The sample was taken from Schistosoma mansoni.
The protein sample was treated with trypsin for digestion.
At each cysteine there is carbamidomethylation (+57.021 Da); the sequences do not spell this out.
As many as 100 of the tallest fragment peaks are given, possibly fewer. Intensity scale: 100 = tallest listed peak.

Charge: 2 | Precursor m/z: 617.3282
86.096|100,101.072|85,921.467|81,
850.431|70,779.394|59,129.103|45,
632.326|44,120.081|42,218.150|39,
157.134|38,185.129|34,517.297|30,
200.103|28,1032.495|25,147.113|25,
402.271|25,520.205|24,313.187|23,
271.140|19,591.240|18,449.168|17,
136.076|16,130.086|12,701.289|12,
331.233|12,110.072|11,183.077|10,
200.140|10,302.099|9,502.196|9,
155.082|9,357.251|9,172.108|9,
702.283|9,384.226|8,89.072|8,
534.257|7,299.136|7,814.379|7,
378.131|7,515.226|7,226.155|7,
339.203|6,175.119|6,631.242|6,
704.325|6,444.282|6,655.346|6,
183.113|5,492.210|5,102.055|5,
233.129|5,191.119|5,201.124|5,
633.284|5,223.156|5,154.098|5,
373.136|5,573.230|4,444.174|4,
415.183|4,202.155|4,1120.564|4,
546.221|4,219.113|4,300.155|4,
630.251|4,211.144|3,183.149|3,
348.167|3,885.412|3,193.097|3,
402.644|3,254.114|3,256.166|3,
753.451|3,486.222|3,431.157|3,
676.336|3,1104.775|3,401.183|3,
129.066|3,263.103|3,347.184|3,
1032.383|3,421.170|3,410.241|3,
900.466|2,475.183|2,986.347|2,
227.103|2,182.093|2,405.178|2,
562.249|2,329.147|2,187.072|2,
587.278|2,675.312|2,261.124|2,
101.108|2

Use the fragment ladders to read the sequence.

Precursor m/z = 617.3282, charge = 2+, neutral mass = 1232.642 Da.

y series from the C-terminal end, starting value H2O + H+ (19.018):
y1 147.113: +128.095 = K
y2 218.150: +71.037 = A
y3 331.233: +113.083 = L/I
y4 402.271: +71.038 = A
y5 517.297: +115.026 = D
y6 632.326: +115.029 = D
y7 779.394: +147.068 = F
y8 850.431: +71.037 = A
y9 921.467: +71.036 = A
y11 1120.564: +199.097 = tentatively A + Q, order unknown
MH+ - last y ion: 113.09 = L/I

The b ions, taken from the N-terminus, build up from a proton (1.007):
b2 185.129: +184.122 = tentatively A + L/I, order unknown
b3 313.187: +128.058 = Q
b4 384.226: +71.039 = A

Between the cleavages of b 185.129 and y 1120.564, by the precursor mass: 71.04 = A

LAQAAFDDAIAK, calculated mass 1232.640 Da, is the peptide that was matched. The mass differences alone cannot distinguish L from I.

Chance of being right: 99%
Identified fragments: 147.113 is y1 +K, 218.150 is y2 +A, 331.233 is y3 +I, 402.271 is y4 +A, 517.297 is y5 +D, 632.326 is y6 +D, 779.394 is y7 +F, 850.431 is y8 +A, 921.467 is y9 +A, 1120.564 is y11 +AQ, 185.129 is b2 +LA, 313.187 is b3 +Q, 384.226 is b4 +A, 129.103 is y1-H2O, 130.086 is y1-NH3, 200.140 is y2-H2O, 201.124 is y2-NH3, 1032.495 is y10-NH3, 814.379 is b8-H2O, 885.412 is b9-H2O, 157.134 is a2, 172.108 is AQ-CO internal, 187.072 is DA internal, 191.119 is AF-CO internal, 200.103 is AQ internal, 219.113 is AF internal, 256.166 is AIA internal, 263.103 is FD internal, 271.140 is AQA internal, 300.155 is DAI internal, 302.099 is DDA internal, 378.131 is FDD internal, 405.178 is AAFD internal, 415.183 is DDAI internal, 449.168 is AFDD internal, 86.096 is immonium L/I, 101.072 is immonium Q, 101.108 is immonium K, 120.081 is immonium F